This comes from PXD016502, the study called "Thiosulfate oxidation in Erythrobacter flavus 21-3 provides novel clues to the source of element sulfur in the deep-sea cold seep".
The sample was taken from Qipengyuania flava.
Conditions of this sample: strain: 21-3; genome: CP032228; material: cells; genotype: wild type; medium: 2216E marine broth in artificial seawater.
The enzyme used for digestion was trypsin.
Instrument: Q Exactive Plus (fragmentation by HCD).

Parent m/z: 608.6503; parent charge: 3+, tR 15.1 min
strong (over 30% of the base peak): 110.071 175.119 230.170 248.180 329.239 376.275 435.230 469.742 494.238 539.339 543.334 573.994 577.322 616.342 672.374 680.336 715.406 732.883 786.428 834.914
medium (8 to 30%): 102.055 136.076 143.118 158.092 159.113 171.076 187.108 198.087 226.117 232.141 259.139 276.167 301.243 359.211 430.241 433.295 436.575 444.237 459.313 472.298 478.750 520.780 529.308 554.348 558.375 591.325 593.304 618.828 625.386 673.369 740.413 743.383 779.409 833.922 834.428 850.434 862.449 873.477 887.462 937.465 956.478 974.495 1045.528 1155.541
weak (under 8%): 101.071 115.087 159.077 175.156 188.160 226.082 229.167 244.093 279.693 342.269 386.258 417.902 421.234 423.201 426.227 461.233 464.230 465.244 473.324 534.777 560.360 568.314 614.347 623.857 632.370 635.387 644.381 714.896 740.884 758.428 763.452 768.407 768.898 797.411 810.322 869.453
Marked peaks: 175.119 -> y1 | 276.167 -> y2 | 423.201 -> y3 | 494.238 -> y4 | 593.304 -> y5 | 680.336 -> y6 | 779.409 -> y7 | 850.434 -> y8 | 937.465 -> y9 | 359.211 -> b1 | 472.298 -> b2 | 543.334 -> b3 | 672.374 -> b4 | 786.428 -> b5 | 887.462 -> b6 | 974.495 -> b7 | 1045.528 -> b8 | 158.092 -> y1-NH3 | 259.139 -> y2-NH3 | 430.241 -> y4-CH4SO | 529.308 -> y5-CH4SO | 616.342 -> y6-CH4SO | 715.406 -> y7-CH4SO | 873.477 -> y9-CH4SO | 768.407 -> b5-H2O | 869.453 -> b6-H2O | 956.478 -> b7-H2O | 644.381 -> a4 | 102.055 -> E immonium | 230.170 -> intact tag
Putative peptide: [TMT6plex]-EIAENTSAVSVAM[Oxidation]TR (confidence 0.99)
Modified residues: a TMT 6/10/11-plex tag on the N-terminus and oxidation on M13; Chemical formula: C72[13C]4H131N20[15N]O28S; Calculated monoisotopic mass: 1822.9298 Da; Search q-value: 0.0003